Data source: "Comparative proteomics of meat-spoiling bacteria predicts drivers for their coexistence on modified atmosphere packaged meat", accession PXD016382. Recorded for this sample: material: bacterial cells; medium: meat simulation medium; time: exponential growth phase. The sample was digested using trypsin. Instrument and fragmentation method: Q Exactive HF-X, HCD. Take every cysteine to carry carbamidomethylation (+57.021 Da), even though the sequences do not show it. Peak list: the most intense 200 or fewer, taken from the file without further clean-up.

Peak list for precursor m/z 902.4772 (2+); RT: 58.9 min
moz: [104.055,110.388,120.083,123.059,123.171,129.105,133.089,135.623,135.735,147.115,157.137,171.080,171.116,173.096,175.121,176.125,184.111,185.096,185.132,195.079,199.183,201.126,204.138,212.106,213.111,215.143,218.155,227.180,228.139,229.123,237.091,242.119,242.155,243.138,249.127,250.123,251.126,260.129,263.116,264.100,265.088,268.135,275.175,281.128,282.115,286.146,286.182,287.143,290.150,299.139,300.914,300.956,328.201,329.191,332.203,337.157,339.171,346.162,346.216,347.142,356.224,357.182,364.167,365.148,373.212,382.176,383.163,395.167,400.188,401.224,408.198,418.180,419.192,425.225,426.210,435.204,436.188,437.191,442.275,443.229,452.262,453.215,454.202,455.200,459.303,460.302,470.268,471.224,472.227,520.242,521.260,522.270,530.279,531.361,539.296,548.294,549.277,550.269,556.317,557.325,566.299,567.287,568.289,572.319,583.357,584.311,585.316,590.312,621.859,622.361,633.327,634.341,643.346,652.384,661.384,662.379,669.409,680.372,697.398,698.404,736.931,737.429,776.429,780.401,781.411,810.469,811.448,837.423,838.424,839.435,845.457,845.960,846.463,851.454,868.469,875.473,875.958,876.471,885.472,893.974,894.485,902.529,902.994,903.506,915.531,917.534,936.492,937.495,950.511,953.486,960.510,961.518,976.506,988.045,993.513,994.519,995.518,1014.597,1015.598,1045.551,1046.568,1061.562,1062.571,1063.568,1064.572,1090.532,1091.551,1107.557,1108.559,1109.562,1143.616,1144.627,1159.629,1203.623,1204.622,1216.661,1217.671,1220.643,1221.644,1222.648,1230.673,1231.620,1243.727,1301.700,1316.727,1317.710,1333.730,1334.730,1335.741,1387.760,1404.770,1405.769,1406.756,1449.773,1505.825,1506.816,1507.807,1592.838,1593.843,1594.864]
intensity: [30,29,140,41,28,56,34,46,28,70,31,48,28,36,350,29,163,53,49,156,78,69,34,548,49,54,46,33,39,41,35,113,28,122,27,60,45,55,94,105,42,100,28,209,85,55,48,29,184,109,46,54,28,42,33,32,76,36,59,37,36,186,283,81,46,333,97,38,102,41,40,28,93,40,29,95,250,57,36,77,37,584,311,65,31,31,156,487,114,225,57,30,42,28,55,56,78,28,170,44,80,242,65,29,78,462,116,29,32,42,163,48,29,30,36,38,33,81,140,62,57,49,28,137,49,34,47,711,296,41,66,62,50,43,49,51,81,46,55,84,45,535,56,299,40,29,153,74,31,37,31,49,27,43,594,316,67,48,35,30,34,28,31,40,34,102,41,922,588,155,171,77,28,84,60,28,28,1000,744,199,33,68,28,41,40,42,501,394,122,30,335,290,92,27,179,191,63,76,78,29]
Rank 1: NPSTAILNGVGFLTEDR
Conf.: 0.99
Other candidates: none
Intensity explained: 71%
Cleavages seen: 16 of 16
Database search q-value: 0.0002
Residues the ladder does not order: none
Peak assignments: 120.08 imm. F, 157.14 internal-AI-CO, 173.10 internal-TA, 175.12 y1, 176.13 y1+i, 184.11 a2, 185.10 internal-PS, 185.13 internal-AI, 195.08 b2-NH3, 199.18 internal-IL-CO, 212.11 b2, 213.11 b2+i, 215.14 internal-LT, 227.18 internal-IL, 228.14 internal-LN, 242.12 internal-STA-H2O, 260.13 internal-STA, 268.14 internal-PST-H2O, 281.13 b3-H2O, 282.12 b3-NH3, 286.15 internal-PST, 286.18 internal-TAI, 290.15 y2, 299.14 b3, 357.18 internal-PSTA, 373.21 internal-STAI, 382.18 b4-H2O, 383.16 b4-NH3, 400.19 b4, 419.19 y3, 443.23 a5, 453.22 b5-H2O, 454.20 b5-NH3, 470.27 internal-PSTAI, 471.22 b5, 472.23 b5+i, 520.24 y4, 556.32 a6, 557.33 a6+i, 566.30 b6-H2O, 567.29 b6-NH3, 568.29 b6-NH3+i, 583.36 internal-PSTAIL, 584.31 b6, 585.32 b6+i, 633.33 y5, 680.37 b7-NH3, 697.40 b7, 698.40 b7+i, 780.40 y6, 781.41 y6+i, 811.45 b8, 837.42 y7, 838.42 y7+i, 845.46 y16²⁺, 845.96 y16²⁺+i, 846.46 y16²⁺+2i, 868.47 b9, 936.49 y8, 937.50 y8+i, 950.51 b10-NH3, 993.51 y9, 994.52 y9+i, 995.52 y9+2i, 1090.53 y10-NH3, 1107.56 y10, 1108.56 y10+i, 1109.56 y10+2i, 1203.62 y11-NH3, 1204.62 y11-NH3+i, 1220.64 y11, 1221.64 y11+i, 1222.65 y11+2i, 1333.73 y12, 1334.73 y12+i, 1335.74 y12+2i, 1404.77 y13, 1405.77 y13+i, 1505.83 y14, 1506.82 y14+i, 1507.81 y14+2i, 1592.84 y15, 1593.84 y15+i